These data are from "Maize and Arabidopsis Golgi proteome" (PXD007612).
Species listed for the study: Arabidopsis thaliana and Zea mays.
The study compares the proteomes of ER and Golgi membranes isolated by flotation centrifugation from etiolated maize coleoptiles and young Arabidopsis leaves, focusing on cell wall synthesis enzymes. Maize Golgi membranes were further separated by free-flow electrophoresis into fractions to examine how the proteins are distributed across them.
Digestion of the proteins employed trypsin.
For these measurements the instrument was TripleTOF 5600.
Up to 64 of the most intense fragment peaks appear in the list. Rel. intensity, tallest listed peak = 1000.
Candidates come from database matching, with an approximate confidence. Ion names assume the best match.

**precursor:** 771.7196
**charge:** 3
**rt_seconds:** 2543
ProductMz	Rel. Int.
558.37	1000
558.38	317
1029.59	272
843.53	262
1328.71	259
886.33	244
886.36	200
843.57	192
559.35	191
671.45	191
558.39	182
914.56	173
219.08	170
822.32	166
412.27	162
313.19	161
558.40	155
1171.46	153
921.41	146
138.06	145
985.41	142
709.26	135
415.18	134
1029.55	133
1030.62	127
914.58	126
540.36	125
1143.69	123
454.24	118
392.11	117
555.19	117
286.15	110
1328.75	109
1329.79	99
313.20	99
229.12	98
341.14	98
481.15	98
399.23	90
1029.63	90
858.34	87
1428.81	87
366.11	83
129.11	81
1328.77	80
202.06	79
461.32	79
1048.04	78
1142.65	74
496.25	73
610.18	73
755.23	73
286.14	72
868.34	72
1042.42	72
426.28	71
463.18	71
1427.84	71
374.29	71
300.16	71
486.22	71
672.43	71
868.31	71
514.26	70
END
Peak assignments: 374.29 is y3+; 461.32 is y4+; 558.37 is y5+; 671.45 is y6+; 843.53 is y8+; 914.56 is y9+; 1029.59 is y10+; 1142.65 is y11+; 1328.75 is y13+; 1427.84 is y14+; 1048.04 is y19++; 219.08 is b2+; 366.11 is b3+; 481.15 is b4+; 610.18 is b5+; 886.33 is b7+; 985.41 is b8+; 1042.42 is b9+; 1171.46 is b10+; 129.11 is y1-H2O+; 540.36 is y5-H2O+; 709.26 is b6-CH4SO+; 755.23 is b6-H2O+; 868.31 is b7-H2O+; 921.41 is b8-CH4SO+; 858.34 is a7+; 229.12 is int. ID; 286.14 is int. VGE; 300.16 is int. GEI; 313.19 is int. PSK; 399.23 is int. LVGE; 415.18 is int. GEID; 426.28 is int. IPSK; 555.19 is int. M(+15.99)DEY
Peptide: AM(+15.99)M(+15.99)DEYLVGEIDAATIPSKVK (99%)
Formula: C100H165N23O35S2
Bond coverage: 15 of 20
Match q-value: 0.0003
Protein: Cytochrome b5 (LOC100216924, B4FKH7)
Species: Zea mays
Neutral mass: 2312.137 Da
Residues the ladder does not order: A1-M2, Y6-L7, A14-T15, K19-K21